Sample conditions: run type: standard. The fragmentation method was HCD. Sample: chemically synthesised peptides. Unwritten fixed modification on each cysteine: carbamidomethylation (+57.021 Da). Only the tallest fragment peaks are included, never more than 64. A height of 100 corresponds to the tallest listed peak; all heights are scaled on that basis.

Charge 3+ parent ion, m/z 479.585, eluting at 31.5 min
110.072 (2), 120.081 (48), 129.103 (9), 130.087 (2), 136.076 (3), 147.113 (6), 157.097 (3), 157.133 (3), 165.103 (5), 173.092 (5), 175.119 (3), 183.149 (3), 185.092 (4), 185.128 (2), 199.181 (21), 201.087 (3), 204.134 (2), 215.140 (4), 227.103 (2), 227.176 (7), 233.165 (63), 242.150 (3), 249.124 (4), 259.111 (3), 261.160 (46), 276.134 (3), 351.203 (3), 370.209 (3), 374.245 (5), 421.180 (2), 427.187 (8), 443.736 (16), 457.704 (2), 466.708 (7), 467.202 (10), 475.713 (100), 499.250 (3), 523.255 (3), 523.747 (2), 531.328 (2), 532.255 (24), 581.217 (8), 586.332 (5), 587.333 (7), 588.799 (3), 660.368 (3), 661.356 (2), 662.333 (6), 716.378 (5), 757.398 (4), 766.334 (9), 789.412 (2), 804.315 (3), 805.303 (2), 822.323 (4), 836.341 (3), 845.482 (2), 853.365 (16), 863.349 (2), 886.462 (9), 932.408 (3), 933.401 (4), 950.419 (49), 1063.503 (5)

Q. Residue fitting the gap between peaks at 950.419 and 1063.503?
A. A gap of 113.084 fits leucine or isoleucine (L/I), residue mass 113.084.

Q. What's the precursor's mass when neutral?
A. Applying (m/z − 1.00728) × 3 yields 1435.733 Da.

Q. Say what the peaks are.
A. y1+ at 147.11, y4+ at 581.22, y6+ at 766.33, y7+ at 853.37, y7++ at 427.19, y8+ at 950.42, y8++ at 475.71, y9+ at 1063.50, y9++ at 532.26, y11++ at 662.33, b2+ at 261.16, b3+ at 374.25, b10++ at 588.80, y1-H2O+ at 129.10, y1-NH3+ at 130.09, y7-NH3+ at 836.34, y8-H2O+ at 932.41, y8-NH3+ at 933.40, y8-H2O++ at 466.71, y8-NH3++ at 467.20, y9-H2O++ at 523.26, y9-NH3++ at 523.75, a2+ at 233.17, internal PS-CO at 157.10, internal PS at 185.09, internal IL-CO at 199.18, internal IL at 227.18, internal PSGK at 370.21, imm(F) at 120.08

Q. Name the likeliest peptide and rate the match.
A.
* IFILPSGKCCNK	99%